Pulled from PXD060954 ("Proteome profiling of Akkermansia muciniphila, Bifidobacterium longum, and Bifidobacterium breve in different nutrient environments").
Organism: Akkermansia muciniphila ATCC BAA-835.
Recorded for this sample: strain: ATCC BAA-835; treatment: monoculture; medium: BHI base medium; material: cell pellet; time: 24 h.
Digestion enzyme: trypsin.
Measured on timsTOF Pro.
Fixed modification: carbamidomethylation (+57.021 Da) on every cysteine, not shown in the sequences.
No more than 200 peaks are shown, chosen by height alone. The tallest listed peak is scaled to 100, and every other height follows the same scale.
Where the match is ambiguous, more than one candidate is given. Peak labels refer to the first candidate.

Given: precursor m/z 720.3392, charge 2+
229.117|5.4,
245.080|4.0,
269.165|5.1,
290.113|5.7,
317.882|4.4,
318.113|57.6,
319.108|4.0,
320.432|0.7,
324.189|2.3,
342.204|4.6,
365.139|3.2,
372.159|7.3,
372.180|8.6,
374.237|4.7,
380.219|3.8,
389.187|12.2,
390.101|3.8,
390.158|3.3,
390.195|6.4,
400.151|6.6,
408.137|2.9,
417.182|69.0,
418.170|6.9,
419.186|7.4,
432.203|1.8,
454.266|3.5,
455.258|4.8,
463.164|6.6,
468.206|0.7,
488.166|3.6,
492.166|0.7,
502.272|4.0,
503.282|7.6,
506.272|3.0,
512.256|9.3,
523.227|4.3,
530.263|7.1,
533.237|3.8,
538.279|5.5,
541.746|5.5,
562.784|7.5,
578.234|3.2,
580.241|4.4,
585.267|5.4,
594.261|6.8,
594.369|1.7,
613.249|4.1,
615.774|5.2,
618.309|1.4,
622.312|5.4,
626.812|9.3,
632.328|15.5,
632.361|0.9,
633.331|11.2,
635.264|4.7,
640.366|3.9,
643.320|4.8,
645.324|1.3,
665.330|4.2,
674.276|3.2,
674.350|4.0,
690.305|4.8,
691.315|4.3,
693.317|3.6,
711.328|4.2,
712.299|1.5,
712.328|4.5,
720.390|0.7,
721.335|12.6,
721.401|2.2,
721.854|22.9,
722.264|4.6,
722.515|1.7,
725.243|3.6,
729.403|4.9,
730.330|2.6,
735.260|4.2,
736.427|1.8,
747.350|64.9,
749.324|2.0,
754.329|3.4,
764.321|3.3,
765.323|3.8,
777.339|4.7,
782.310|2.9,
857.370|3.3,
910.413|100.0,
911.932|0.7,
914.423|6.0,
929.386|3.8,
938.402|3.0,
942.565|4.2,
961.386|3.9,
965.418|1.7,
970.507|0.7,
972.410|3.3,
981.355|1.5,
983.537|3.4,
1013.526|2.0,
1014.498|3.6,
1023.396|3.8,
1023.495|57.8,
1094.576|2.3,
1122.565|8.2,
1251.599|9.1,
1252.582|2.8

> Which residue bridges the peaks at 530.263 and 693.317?
It works out to 163.054, which fits tyrosine (Y) (residue mass 163.063).

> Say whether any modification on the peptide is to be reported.
No.

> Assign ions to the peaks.
910.413 is y7, 417.182 is b4, 747.350 is y6, 1023.495 is y8, 318.113 is b3, 632.328 is y5, 389.187 is a4, 633.331 is y5 13C, 512.256 is y8^2, 1251.599 is y10, 1122.565 is y9, 503.282 is y4, 530.263 is b5, 290.113 is a3, 229.117 is EV internal, 374.237 is y3, 342.204 is EVI internal, 665.330 is a6, 711.328 is precursor-H2O^2, 502.272 is a5, 693.317 is b6, 408.137 is YDE internal, 730.330 is y6-NH3, 324.189 is EVI-H2O internal

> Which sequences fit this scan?
GMEVIYDEENLK 0.99